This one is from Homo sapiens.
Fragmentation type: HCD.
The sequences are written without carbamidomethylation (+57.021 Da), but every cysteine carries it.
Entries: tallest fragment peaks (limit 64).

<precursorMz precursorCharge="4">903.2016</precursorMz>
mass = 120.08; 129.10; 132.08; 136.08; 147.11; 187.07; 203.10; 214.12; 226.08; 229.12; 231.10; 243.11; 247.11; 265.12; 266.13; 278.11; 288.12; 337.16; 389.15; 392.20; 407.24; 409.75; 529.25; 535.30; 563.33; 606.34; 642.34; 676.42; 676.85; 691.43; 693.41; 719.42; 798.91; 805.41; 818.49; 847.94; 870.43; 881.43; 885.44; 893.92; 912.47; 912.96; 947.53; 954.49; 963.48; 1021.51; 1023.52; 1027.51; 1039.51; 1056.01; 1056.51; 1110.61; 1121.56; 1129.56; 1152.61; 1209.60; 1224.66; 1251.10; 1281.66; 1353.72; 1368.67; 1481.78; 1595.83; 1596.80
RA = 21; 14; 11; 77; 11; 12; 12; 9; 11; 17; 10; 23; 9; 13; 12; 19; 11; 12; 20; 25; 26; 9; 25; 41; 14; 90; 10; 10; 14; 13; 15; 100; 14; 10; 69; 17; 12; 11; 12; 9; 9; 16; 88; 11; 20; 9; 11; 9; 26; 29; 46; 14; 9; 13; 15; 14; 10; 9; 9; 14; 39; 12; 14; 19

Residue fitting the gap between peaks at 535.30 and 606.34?
Measured gap 71.04 versus residue mass 71.04: a match to alanine (A).

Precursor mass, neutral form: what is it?
3608.777 Da, from (m/z − 1.00728) × 4.

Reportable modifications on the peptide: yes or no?
Yep: carbamylation on the N-terminus.

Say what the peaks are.
y1: 147.11
y3: 392.20
y4: 529.25
y5: 642.34
y6: 805.41
y8: 1039.51
y9: 1152.61
y10: 1281.66
y11: 1368.67
y12: 1481.78
y13: 1595.83
y14²⁺: 847.94
y15²⁺: 912.47
y17²⁺: 1027.51
y18²⁺: 1056.01
y19²⁺: 1129.56
b3: 407.24
b4: 535.30
b5: 606.34
b6: 719.42
b7: 818.49
b7²⁺: 409.75
b8: 947.53
b9: 1110.61
b10: 1224.66
b11²⁺: 676.85
b19²⁺: 1121.56
y7-NH3: 885.44
b18-NH3²⁺: 1056.51
a1: 129.10
a6: 691.43
internal GE: 187.07
internal ET-CO: 203.10
internal VN: 214.12
internal VE: 229.12
internal ET: 231.10
internal NQ: 243.11
internal HQ: 266.13
internal YN: 278.11
internal GET: 288.12
internal HQA: 337.16
imm F: 120.08
imm Y: 136.08

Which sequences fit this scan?
[Carbamyl]-LIHQALVEYNQFGETEVNLSELHPYLHNMK (prob. 0.99)